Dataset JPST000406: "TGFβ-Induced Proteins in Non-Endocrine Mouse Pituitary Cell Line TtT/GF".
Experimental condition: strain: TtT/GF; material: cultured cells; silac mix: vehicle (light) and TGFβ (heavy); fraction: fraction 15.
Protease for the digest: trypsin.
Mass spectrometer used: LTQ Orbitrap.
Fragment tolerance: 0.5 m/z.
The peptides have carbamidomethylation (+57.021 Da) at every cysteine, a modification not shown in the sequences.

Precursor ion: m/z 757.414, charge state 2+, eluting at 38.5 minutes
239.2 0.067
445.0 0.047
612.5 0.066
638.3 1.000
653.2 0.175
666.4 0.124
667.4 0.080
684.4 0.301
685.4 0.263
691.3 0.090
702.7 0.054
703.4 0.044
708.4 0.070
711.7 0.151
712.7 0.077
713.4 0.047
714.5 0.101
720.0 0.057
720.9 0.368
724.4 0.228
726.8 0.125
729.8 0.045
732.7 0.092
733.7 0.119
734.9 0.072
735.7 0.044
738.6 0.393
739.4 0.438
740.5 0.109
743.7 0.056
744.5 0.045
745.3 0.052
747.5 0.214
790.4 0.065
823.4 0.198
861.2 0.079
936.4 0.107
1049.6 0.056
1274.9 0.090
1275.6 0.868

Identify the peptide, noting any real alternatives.
THPELLVAHAYTR[Label:13C(6)], 0.99

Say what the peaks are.
445.0 -> y3 | 653.2 -> y5 | 724.4 -> y6 | 823.4 -> y7 | 936.4 -> y8 | 1049.6 -> y9 | 1275.6 -> y11 | 638.3 -> y11^2 | 239.2 -> b2 | 691.3 -> b6 | 790.4 -> b7

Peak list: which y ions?
y3, y5, y6, y7, y8, y9 and y11.

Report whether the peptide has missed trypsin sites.
Zero missed sites.